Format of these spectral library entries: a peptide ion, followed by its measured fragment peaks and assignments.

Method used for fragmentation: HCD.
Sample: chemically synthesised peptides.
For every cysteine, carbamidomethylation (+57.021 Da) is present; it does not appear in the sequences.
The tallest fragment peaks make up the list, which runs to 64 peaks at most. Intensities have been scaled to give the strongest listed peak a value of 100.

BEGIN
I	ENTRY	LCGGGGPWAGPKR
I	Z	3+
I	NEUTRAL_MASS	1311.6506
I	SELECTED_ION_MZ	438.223
Mass      Abund     Annotation
=============================
110.071   41
112.076   10
112.087   10        imm(R-17)
115.087   15
116.071   8
120.081   60
127.050   10
127.086   12        GP-28 internal
129.066   9         AG internal
129.102   92
130.065   8
130.087   24
131.081   10
131.118   38
133.043   23        imm(C(cam))
136.076   35
140.071   12
147.113   33
155.081   15        GP internal
156.077   8
157.096   12
157.133   18
158.093   8         y1-17
159.076   8
159.092   16        imm(W)
173.128   12
175.119   94        y1
183.112   8
191.118   7
201.099   12
201.123   8
217.134   8
218.059   7         CG internal
226.118   9         AGP internal
226.155   13        PK internal
240.134   8
256.143   14        PW-28 internal
284.139   17        PW internal
357.707   9         y6^2+
383.240   8         y3-17
391.235   9
400.267   14        y3
406.231   25        y7^2+
430.241   11
434.743   11        y8^2+
440.264   14        y4-17
457.288   88        y4
491.765   8         y10^2+
500.280   12
528.325   100       y5
535.798   14
563.823   8
570.315   8
579.311   28
583.286   11
607.344   22
697.374   9         y6-17
714.405   44        y6
811.455   26        y7
868.482   14        y8
925.497   10        y9
982.529   15        y10
983.515   8
1039.544  9         y11
END
Match probability: 99%

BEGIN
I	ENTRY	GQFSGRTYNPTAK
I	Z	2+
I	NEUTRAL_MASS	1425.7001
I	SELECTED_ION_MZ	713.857
Mass      Abund     Annotation
=============================
120.080   13        imm(F)
129.065   11
129.102   44        y1-18
130.086   30        y1-17
136.075   8         imm(Y)
141.065   6
147.113   37        y1
152.034   4
169.061   32        b2-17
171.112   20        PT-28 internal
178.220   5
181.097   18        PT-18 internal
186.087   62        b2
199.107   11        PT internal
200.138   10        y2-18
212.101   5         NP internal
218.149   47        y2
226.154   6
235.107   6         FS internal
252.133   10        PTA-18 internal
270.143   6         PTA internal
278.111   6
301.188   5         y3-18
319.196   8         y3
329.182   7
333.154   10        b3
398.239   9         y4-18
416.251   30        y4
483.727   5
530.295   5         y5
633.309   7         b6
650.322   11
651.313   4
679.314   11
682.336   7
706.361   5         a7
734.358   5         b7
826.383   24
849.410   5
859.404   9
869.428   8         a8
897.419   15        b8
940.490   5
966.453   13
983.465   30        a9
984.481   14
994.449   15        b9-17
996.478   6
1006.477  8
1007.497  11
1011.217  4
1011.464  100       b9
1077.536  5         y10-17
1094.547  15        y10
1113.533  5
1137.544  4
1164.535  4
1165.554  12
1181.560  20
1191.558  7         b11-18
1209.571  9         b11
1241.630  12        y11
1252.614  17        a12
1280.598  5         b12
END
Match probability: 99%